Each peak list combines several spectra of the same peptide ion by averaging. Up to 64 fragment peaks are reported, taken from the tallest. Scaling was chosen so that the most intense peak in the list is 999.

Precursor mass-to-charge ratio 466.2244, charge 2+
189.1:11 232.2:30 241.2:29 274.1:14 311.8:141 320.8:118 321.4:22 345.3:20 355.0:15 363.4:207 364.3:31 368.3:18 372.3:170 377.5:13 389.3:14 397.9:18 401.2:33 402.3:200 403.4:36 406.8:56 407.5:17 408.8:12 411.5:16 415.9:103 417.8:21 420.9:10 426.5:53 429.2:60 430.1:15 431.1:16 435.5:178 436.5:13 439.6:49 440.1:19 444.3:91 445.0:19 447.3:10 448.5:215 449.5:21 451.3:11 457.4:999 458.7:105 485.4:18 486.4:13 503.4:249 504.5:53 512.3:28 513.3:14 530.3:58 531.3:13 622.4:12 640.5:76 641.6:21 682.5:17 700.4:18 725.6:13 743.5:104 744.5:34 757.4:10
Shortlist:
- TSCHTGLGR	99%
Molecular formula: C36H62N14O13S
Ion assignments:
y2	232.2
y3	345.3
y4	402.3
y5	503.4
y6	640.5
y6++	320.8
y7	743.5
y7++	372.3
y8++	415.9
b4	429.2
b5	530.3
y6-H2O++	311.8
y7-H2O++	363.4
b5-H2O	512.3
a4	401.2
p-H2O++	457.4
y4 isotope	403.4
b4 isotope	430.1
y5 isotope	504.5
b5 isotope	531.3
y6 isotope	641.6
y7 isotope	744.5

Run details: Species of origin: Gallus gallus. Peptide fragmentation: CID. MS2 resolution: low (0.5 m/z tolerance).